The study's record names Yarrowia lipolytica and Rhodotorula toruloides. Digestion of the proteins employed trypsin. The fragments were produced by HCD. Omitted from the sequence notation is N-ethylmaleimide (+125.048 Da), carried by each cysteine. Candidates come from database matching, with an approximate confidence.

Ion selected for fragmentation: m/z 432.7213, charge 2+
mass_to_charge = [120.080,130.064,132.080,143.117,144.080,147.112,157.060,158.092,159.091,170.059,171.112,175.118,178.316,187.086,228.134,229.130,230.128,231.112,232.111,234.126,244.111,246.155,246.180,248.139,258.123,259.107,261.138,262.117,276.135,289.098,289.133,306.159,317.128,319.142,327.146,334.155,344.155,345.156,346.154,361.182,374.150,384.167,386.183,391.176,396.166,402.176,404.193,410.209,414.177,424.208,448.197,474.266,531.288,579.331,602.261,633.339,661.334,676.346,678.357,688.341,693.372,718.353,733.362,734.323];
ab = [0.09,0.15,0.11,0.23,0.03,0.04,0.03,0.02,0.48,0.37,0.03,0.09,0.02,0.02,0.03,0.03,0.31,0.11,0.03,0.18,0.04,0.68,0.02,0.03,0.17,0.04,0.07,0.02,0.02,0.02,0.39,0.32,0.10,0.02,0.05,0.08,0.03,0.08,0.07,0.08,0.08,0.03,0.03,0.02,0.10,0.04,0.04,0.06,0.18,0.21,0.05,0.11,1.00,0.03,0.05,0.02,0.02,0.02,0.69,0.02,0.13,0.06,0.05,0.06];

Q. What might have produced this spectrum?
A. WFGLDAR, 99%

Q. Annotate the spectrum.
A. 175.118 -> y1 +R; 246.155 -> y2 +A; 361.182 -> y3 +D; 474.266 -> y4 +L; 531.288 -> y5 +G; 678.357 -> y6 +F; 334.155 -> b2 +WF; 391.176 -> b3 +G; 158.092 -> y1-NH3; 229.130 -> y2-NH3; 344.155 -> y3-NH3; 661.334 -> y6-NH3; 306.159 -> a2; 424.208 -> prec-NH3²⁺; 143.117 -> int GL-CO; 171.112 -> int GL; 120.080 -> Imm-F; 159.091 -> Imm-W